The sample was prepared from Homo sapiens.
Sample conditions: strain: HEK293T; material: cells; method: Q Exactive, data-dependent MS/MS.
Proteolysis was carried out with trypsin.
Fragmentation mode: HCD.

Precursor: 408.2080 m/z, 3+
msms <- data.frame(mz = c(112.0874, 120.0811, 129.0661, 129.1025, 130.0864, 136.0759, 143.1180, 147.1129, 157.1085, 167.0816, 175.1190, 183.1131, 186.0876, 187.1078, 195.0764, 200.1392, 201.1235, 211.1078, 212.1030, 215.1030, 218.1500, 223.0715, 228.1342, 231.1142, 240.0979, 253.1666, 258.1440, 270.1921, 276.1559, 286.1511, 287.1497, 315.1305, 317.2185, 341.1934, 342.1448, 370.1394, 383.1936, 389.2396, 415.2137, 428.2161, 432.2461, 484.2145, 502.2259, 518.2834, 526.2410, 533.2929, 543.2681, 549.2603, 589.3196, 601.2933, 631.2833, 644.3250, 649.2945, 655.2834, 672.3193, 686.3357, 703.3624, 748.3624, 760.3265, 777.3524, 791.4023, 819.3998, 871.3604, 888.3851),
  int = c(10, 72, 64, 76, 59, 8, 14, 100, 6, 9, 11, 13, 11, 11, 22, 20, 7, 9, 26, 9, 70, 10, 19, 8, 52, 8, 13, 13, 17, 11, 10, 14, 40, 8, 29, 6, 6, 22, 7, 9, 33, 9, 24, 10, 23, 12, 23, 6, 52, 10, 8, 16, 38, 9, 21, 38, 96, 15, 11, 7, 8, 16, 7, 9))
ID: EQFRETDVAK (prob. 0.99)
Theoretical neutral mass: 1221.5990 Da | Intensity explained: 44% | Bonds covered: 5 of 9 | Measured neutral mass: 1221.602 Da
Explained peaks:
immonium R-NH3 112.0874
immonium F 120.0811
y1-H2O 129.1025
y1-NH3 130.0864
y1 147.1129
y2-H2O 200.1392
y2-NH3 201.1235
y2 218.1500
b2-H2O 240.0979
y5-H2O++ 258.1440
y3 317.2185
y4 432.2461
RETD internal 502.2259
y5 533.2929
b4-H2O 543.2681
y6-H2O 644.3250
b7-H2O 888.3851